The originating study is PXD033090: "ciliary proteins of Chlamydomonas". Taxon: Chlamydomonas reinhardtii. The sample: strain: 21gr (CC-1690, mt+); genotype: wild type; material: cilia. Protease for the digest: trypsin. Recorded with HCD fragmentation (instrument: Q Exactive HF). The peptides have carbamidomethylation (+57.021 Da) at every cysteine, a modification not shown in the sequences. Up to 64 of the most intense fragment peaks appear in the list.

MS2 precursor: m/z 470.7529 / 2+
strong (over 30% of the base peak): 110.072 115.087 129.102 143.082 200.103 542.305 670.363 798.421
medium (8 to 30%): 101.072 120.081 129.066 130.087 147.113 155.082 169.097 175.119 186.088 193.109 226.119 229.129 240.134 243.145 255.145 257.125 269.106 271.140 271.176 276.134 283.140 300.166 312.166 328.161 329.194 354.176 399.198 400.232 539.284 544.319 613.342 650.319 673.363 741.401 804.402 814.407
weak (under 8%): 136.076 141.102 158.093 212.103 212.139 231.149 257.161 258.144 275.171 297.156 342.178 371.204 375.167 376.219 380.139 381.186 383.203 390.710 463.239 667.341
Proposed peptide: AAGAGAAAAGPR, probability 99%
Chemical formula: C38H65N15O13; Precursor error: +2.8 ppm; Matched intensity: 62%; Backbone bonds with an ion: 8 of 11; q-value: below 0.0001; Protein's organism: Chlamydomonas reinhardtii; Observed mass: 939.491 Da; Residues the ladder does not order: G10-P11
Labelled peaks: 101.072 int AG-CO | 115.087 a2 | 129.066 int AG | 143.082 b2 | 155.082 int GP | 158.093 y1-NH3 | 175.119 y1 | 186.088 int GAG | 200.103 b3 | 226.119 int AGP | 243.145 a4 | 255.145 y2-NH3 | 257.125 int AGAG | 271.140 b4 | 297.156 int AAGP | 300.166 a5 | 312.166 y3-NH3 | 328.161 b5 | 329.194 y3 | 371.204 y9(2+) | 381.186 b6-H2O | 383.203 y4-NH3 | 399.198 b6 | 400.232 y4 | 542.305 y6 | 613.342 y7 | 670.363 y8 | 741.401 y9 | 798.421 y10